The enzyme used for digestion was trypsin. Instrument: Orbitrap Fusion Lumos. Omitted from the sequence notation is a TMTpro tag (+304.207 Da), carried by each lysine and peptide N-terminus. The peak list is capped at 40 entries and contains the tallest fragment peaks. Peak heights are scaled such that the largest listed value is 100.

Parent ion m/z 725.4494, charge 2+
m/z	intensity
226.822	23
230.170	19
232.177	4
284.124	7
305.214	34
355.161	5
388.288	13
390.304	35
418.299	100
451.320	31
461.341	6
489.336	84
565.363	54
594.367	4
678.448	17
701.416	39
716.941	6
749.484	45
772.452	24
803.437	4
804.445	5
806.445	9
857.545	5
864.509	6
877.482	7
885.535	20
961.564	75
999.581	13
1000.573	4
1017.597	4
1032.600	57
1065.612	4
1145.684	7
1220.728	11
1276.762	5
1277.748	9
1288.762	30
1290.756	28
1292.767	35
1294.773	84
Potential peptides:
1. IAPDAINK [0.99]
Mass error: -0.4 ppm; Explained intensity: 68%; Bonds covered: 7 of 7
Matched peaks: 451.32 is y1 +K, 565.36 is y2 +N, 678.45 is y3 +I, 749.48 is y4 +A, 864.51 is y5 +D, 961.56 is y6 +P, 1032.60 is y7 +A, 418.30 is b1 +I, 489.34 is b2 +A, 701.42 is b4 +PD, 772.45 is b5 +A, 885.54 is b6 +I, 999.58 is b7 +N, 390.30 is a1, 461.34 is a2, 857.55 is a6, 716.94 is parent-NH3 2+, 284.12 is internal APD, 355.16 is internal APDA, 305.21 is intact tag